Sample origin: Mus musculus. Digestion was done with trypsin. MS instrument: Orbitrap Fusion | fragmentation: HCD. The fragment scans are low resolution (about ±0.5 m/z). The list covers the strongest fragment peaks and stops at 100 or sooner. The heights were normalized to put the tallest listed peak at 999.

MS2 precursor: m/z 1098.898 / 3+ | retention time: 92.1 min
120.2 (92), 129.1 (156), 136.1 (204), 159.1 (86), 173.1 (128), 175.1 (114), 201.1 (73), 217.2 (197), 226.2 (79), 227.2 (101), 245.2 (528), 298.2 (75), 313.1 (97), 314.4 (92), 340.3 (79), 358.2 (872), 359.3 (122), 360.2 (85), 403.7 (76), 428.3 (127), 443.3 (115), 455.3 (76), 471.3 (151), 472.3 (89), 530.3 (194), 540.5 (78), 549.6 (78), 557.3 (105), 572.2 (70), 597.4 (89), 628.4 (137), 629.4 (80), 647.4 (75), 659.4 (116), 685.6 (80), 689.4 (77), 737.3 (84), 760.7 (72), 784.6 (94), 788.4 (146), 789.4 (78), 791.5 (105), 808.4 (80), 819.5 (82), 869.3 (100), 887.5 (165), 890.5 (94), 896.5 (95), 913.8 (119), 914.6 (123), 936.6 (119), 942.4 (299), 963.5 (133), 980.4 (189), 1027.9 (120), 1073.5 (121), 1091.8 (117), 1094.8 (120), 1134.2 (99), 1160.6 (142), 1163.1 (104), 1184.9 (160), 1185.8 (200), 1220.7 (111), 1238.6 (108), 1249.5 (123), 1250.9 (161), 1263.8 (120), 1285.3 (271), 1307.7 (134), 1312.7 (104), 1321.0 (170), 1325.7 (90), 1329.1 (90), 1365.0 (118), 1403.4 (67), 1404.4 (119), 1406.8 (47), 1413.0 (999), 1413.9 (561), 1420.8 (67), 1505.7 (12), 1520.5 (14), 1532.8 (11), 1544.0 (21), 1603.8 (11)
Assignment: MLLLPSAAEGQGTAITHALTSASSVCQVEPVGR
ID confidence: 99%
Mods: none
Elemental formula: C140H236N40O47S2
Theoretical neutral mass: 3293.6748 Da
Bond coverage: 13 of 32
From protein: DnaJ homolog subfamily C member 2 (Dnajc2, P54103)
Organism: Mus musculus
Fragment matches: y1 (175.1), a2 (217.2), b2-H2O (227.2), b2 (245.2), y3-H2O (313.1), b3-H2O (340.3), b3 (358.2), b3 isotope (359.3), y4 (428.3), a4 (443.3), b4 (471.3), y5 (557.3), y8 (887.5), y29+++ (942.4), y10 (1073.5), y11 (1160.6), y26++ (1285.3), a14 (1312.7), y27++ (1321.0), y29++ (1413.0), y15 (1532.8), y16 (1603.8)